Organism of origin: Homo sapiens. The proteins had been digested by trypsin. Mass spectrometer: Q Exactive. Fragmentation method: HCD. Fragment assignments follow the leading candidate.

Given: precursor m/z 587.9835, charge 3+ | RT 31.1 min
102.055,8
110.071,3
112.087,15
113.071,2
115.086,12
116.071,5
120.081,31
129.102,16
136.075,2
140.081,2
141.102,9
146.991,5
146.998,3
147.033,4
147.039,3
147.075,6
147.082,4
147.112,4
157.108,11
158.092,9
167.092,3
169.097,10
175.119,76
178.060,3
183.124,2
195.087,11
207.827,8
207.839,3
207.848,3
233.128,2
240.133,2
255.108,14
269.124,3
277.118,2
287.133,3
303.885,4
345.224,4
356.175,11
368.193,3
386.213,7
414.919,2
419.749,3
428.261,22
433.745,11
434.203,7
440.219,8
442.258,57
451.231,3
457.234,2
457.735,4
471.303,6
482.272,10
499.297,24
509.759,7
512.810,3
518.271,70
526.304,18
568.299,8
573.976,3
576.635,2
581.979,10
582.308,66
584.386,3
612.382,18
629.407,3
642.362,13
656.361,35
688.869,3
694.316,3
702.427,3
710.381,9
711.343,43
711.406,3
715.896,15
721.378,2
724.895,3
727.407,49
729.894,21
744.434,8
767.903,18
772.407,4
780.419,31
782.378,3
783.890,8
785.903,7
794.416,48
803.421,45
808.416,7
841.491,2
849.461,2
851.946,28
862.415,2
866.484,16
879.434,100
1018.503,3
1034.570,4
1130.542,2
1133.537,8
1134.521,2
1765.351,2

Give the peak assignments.
y1+	175.119
y3+	451.231
y5+	711.343
y5++	356.175
y6+	782.378
y7+	879.434
y7++	440.219
y8++	518.271
y11++	688.869
y13++	767.903
y14++	803.421
b3++	158.092
b4+	386.213
b5+	499.297
b6+	612.382
b7+	727.407
b8++	442.258
b10++	526.304
b12++	656.361
b13++	729.894
b14++	794.416
y1-H2O+	157.108
y2-NH3+	287.133
y3-NH3+	434.203
y5-NH3+	694.316
y7-NH3+	862.415
y8-NH3+	1018.503
y8-NH3++	509.759
y9-NH3+	1133.537
b5-NH3+	482.272
b7-NH3+	710.381
b8-NH3+	866.484
b8-NH3++	433.745
b10-NH3+	1034.570
b13-NH3++	721.378
b14-NH3++	785.903
a5+	471.303
a6+	584.386
p-H2O+++	581.979
p-NH3+++	582.308
internal-PA-CO	141.102
internal-PA	169.097
internal-FE	277.118
imm. E	102.055
imm. R-NH3	112.087
imm. F	120.081
imm. Y	136.075

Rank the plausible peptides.
1. RASALIDRPAPYFER 0.99

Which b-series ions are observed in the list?
b3, b4, b5, b6, b7, b8, b10, b12, b13 and b14.

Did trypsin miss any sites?
1: after R1.